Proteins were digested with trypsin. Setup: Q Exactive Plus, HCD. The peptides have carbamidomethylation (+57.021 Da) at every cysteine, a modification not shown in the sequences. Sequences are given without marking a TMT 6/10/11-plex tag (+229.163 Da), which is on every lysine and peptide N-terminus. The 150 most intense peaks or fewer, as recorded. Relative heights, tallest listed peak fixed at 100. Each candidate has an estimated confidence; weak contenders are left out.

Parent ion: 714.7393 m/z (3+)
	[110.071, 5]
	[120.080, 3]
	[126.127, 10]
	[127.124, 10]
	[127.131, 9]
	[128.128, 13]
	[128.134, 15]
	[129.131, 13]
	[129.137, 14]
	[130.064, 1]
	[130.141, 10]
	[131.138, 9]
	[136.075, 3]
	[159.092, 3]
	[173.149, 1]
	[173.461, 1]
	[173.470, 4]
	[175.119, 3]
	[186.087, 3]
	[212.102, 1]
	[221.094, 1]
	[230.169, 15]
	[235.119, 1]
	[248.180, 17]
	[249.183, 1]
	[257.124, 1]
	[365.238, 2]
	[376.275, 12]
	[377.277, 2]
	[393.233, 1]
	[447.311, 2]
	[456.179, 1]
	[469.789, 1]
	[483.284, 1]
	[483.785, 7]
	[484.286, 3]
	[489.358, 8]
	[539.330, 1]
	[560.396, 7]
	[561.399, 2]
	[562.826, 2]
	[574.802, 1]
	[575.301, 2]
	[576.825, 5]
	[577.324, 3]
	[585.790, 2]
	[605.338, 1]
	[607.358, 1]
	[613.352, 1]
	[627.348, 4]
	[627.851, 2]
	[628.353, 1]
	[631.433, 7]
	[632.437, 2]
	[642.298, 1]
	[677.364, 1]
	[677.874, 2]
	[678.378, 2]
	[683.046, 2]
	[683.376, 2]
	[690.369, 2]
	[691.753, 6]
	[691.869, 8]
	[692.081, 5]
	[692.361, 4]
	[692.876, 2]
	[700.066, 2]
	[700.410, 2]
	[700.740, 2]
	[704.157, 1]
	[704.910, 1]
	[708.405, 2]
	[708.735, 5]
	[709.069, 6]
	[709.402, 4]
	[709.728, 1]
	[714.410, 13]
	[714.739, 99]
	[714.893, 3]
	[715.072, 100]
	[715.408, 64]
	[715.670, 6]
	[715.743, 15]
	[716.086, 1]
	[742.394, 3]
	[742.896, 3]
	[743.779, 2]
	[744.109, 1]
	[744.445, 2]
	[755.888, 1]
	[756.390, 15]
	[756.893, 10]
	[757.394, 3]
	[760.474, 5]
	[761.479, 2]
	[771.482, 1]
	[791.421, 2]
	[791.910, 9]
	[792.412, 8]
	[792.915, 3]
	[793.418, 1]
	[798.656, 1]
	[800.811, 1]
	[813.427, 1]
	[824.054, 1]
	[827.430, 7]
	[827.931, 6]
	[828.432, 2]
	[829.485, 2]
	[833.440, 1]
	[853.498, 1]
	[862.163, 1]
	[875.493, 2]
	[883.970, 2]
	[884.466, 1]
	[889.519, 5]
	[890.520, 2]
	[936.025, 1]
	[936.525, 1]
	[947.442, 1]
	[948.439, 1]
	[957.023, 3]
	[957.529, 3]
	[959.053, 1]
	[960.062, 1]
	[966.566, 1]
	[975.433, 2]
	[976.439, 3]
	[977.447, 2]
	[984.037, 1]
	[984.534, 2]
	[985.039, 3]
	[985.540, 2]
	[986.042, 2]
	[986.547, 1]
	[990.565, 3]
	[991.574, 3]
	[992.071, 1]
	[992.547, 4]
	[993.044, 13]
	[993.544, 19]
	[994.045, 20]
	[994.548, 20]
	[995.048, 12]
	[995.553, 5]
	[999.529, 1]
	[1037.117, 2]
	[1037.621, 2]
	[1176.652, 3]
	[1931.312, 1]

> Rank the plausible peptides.
YKSEWTEEAALK - 0.99

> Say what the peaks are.
715.072: parent+++ iso1, 714.739: parent+++, 715.408: parent+++ iso2, 715.743: parent+++ iso3, 128.134: tag reporter, 230.169: whole tag, 756.390: b8++, 129.137: tag reporter, 128.128: tag reporter, 129.131: tag reporter, 376.275: y1+, 127.124: tag reporter, 130.141: tag reporter, 756.893: b8++ iso1, 126.127: tag reporter, 127.131: tag reporter, 131.138: tag reporter, 791.910: b9++, 691.869: b7++, 792.412: b9++ iso1, 489.358: y2+, 483.785: b4++, 560.396: y3+, 827.430: b10++, 631.433: y4+, 709.069: parent-H2O+++ iso1, 827.931: b10++ iso1, 760.474: y5+, 708.735: parent-H2O+++, 889.519: y6+, 576.825: b5++, 627.348: b6++, 709.402: parent-H2O+++ iso2, 990.565: y7+, 577.324: b5++ iso1, 757.394: b8++ iso2, 792.915: b9++ iso2, 136.075: immonium Y, 159.092: immonium W, 484.286: b4++ iso1, 991.574: y7+ iso1, 1176.652: y8+, 632.437: y4+ iso1, 561.399: y3+ iso1, 875.493: y11++, 761.479: y5+ iso1, 883.970: b11++, 627.851: b6++ iso1, 890.520: y6+ iso1, 828.432: b10++ iso2, 365.238: a1+, 377.277: y1+ iso1, 966.566: b4+, 884.466: b11++ iso1, 393.233: b1+, 628.353: b6++ iso2, 793.418: b9++ iso3

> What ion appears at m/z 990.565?
The peak at m/z 990.565 is the ion y7+, which here means the last 7 residues (TEEAALK), charge 1+.

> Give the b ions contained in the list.
b1, b4, b5, b6, b7, b8, b9, b10 and b11.

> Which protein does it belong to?
Uncharacterized protein (CTHT_0054300, G0SBP4, Chaetomium thermophilum), residues 85 to 96.

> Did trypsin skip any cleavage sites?
Yes, 1: after K2.